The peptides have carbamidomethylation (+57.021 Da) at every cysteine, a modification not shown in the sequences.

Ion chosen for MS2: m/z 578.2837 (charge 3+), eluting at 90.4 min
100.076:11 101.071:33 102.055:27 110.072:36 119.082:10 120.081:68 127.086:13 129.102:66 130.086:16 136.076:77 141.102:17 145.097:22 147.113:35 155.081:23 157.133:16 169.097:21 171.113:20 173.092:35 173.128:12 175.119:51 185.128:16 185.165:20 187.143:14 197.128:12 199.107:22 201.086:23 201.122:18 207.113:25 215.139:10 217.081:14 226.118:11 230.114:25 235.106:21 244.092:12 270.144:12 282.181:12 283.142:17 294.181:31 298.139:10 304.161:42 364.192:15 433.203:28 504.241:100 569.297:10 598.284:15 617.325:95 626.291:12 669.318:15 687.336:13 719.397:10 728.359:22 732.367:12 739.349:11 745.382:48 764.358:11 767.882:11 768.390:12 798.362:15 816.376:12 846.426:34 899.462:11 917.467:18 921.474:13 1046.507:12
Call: ATQDSLAEATQLAEER (99%)
PTMs: none; Intensity explained: 54%; Bonds covered: 10 of 15; Protein: ATP-binding cassette sub-family B member 10, mitochondrial (Abcb10, Q9JI39); Species: Mus musculus; Measured neutral mass: 1731.829 Da; Stretches of unproven order: A1-T2, Q3-A7
Identified fragments: immonium Q = 101.071 | immonium E = 102.055 | a(2) = 145.097 | b(2)-H2O = 155.081 | internal-LA-CO = 157.133 | b(2) = 173.092 | internal-SL-CO = 173.128 | y(1) = 175.119 | internal-LA = 185.128 | internal-AE = 201.086 | internal-SL = 201.122 | internal-TQ = 230.114 | internal-QD = 244.092 | b(3)-H2O = 283.142 | y(2) = 304.161 | y(6)-H2O^2 = 364.192 | y(3) = 433.203 | y(4) = 504.241 | b(6)-H2O = 598.284 | y(5) = 617.325 | b(7)-H2O = 669.318 | b(7) = 687.336 | y(6)-NH3 = 728.359 | y(6) = 745.382 | b(8)-H2O = 798.362 | b(8) = 816.376 | y(7) = 846.426 | y(8)-H2O = 899.462 | y(8) = 917.467 | y(9) = 1046.507

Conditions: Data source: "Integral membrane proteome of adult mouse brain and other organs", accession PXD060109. The specimen is from Mus musculus. The sample: genotype: wild type; material: lung; extract: integral membrane fraction (carbonate-extracted); time: adult. Digested with trypsin.